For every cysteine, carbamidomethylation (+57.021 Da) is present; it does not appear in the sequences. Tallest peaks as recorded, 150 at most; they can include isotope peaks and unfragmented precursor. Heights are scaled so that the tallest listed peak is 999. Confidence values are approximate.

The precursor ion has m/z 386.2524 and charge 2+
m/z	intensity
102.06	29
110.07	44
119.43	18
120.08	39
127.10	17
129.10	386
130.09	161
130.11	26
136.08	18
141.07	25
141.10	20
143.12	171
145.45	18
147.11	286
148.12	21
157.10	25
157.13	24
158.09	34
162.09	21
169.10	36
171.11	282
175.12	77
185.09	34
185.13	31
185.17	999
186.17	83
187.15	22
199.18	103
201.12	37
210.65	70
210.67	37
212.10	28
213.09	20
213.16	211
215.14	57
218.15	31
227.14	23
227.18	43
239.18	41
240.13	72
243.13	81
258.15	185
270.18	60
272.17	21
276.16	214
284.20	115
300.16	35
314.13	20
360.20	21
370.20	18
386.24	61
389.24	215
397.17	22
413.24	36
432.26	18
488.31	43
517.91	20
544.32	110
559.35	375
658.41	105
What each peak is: 147.11 -> y1 +K; 276.16 -> y2 +E; 389.24 -> y3 +L; 488.31 -> y4 +V; 559.35 -> y5 +A; 658.41 -> y6 +V; 213.16 -> b2 +LV; 284.20 -> b3 +A; 129.10 -> y1-H2O; 130.09 -> y1-NH3; 258.15 -> y2-H2O; 185.17 -> a2; 143.12 -> internal VA-CO; 171.11 -> internal VA; 215.14 -> internal LE-CO; 243.13 -> internal LE; 270.18 -> internal VAV; 413.24 -> internal AVLE; 102.06 -> Imm-E; 130.11 -> y1-H2O isotope; 148.12 -> y1 isotope; 186.17 -> a2 isotope
Best match: LVAVLEK, near certain, 99%
Precursor error: +0.1 ppm | Matched intensity: 75% | Bond coverage: 6 of 6 | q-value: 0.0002 | From protein: Ribosome-binding ATPase YchF (ychF, Q0K6G9) | Location: 161-167 | Organism: Cupriavidus necator

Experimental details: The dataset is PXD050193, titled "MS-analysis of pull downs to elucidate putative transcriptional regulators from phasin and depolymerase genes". The sample was taken from Cupriavidus necator H16. Experimental condition: strain: Re2058/pCB113 (derived from H16); material: promoter pull-down eluate from crude protein extract; medium: mineral salts medium with canola oil and urea; treatment: promoter DNA pull-down. Protease: trypsin. Instrument used: Q Exactive HF. Where isotope peaks gave a fragment's charge, it was converted to its singly charged m/z.